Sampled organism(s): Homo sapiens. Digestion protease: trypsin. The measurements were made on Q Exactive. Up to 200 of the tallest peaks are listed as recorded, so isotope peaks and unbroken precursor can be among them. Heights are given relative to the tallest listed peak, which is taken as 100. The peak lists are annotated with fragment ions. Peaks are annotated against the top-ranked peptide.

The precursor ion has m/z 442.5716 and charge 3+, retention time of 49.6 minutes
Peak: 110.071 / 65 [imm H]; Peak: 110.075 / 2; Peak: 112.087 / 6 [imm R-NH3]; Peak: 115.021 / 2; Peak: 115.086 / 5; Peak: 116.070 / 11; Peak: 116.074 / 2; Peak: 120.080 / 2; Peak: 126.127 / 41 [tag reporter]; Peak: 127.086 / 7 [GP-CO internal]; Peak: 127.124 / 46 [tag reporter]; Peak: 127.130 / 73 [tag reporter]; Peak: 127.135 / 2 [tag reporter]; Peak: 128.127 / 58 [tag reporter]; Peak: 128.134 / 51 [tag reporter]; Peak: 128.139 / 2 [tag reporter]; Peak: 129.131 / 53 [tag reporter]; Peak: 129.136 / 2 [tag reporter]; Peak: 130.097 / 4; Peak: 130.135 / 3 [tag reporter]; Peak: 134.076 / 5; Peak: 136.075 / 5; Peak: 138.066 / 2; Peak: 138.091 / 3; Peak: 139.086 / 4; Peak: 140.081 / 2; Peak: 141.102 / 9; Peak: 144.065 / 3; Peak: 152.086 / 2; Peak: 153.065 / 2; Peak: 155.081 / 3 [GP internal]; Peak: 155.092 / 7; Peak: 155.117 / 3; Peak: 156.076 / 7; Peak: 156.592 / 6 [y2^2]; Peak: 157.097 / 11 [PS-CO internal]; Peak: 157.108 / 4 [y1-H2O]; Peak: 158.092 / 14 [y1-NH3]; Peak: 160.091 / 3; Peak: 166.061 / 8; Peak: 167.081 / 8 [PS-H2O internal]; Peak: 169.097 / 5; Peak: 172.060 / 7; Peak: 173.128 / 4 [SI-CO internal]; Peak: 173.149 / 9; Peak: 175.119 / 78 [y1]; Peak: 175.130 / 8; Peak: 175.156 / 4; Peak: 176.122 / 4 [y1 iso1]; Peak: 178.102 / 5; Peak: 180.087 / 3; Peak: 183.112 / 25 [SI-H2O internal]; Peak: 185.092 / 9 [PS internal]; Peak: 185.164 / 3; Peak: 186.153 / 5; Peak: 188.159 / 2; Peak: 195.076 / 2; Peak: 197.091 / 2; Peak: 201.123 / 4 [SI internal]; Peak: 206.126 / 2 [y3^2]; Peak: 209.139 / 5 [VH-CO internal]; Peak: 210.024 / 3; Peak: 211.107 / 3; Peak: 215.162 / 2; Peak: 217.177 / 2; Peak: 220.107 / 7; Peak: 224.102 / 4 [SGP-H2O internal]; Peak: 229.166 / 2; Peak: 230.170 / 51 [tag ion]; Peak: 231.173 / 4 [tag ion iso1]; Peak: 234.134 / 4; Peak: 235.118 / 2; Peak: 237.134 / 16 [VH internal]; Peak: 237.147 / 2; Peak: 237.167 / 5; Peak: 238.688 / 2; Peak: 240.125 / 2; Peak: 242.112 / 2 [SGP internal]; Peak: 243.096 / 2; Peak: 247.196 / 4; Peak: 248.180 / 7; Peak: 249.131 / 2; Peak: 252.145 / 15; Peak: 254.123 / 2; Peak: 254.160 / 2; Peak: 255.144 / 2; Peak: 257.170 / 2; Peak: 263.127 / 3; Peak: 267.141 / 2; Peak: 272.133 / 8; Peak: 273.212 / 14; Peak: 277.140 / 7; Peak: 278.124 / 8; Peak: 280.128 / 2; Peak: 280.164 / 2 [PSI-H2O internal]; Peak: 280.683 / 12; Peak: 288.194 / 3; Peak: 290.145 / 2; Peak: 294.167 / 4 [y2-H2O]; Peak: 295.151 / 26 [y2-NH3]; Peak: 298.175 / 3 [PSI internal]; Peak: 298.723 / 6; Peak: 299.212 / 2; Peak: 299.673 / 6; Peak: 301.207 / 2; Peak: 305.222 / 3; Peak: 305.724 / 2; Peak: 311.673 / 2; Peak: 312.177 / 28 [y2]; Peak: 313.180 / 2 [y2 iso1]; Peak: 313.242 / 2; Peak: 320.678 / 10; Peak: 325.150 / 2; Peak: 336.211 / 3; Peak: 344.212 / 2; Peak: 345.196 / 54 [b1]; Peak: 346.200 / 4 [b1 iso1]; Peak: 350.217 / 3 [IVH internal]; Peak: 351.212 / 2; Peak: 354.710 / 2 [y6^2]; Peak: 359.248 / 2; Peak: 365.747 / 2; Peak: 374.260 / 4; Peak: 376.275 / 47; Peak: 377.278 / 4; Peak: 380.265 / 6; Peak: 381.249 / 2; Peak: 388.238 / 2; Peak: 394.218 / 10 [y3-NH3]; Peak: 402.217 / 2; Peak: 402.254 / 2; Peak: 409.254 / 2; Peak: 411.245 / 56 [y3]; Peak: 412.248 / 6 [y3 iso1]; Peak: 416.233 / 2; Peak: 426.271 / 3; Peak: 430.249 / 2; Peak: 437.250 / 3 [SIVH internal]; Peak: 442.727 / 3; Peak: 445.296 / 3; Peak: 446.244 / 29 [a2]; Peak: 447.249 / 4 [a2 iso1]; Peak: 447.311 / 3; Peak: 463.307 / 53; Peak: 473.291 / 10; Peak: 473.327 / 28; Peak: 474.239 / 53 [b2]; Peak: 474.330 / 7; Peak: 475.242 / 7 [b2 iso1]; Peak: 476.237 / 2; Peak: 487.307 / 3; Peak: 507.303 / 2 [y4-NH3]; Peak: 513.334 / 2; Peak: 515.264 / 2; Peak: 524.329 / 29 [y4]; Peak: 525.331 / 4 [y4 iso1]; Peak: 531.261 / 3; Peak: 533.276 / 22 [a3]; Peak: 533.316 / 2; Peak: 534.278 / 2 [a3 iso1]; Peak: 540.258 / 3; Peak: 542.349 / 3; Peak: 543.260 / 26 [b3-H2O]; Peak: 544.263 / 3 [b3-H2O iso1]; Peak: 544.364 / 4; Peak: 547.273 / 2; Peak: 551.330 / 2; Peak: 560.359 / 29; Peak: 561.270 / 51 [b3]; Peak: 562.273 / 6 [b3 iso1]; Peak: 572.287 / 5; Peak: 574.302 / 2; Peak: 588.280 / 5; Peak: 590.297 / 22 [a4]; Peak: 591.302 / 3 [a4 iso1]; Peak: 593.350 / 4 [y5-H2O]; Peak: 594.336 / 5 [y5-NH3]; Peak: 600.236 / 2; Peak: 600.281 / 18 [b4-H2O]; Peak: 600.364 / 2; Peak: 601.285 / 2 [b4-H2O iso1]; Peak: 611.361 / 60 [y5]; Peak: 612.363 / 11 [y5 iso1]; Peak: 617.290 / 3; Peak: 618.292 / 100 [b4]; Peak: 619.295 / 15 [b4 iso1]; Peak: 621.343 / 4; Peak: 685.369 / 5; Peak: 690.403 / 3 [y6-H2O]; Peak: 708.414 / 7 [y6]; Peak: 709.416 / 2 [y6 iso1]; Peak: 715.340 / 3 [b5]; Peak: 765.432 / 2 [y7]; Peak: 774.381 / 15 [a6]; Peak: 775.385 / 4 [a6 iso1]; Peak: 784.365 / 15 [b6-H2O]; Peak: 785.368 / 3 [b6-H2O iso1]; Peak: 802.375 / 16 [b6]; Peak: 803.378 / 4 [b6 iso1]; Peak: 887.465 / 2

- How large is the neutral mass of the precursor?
  With 1.00728 as the proton mass, (m/z − 1.00728) × 3 = 1324.693 Da.

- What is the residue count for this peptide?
  Peptide length = 10 residues.

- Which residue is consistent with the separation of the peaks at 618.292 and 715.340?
  A gap of 97.048 fits proline (P), residue mass 97.053.

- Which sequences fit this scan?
  1. [+229.1629]-DESGPSIVHR | 99%

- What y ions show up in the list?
  y1, y2, y3, y4, y5, y6 and y7.

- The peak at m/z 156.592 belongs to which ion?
  m/z: 156.592 | Ion: y2^2 | Description: the last 2 residues (HR), charge 2+

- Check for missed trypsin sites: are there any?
  It has none.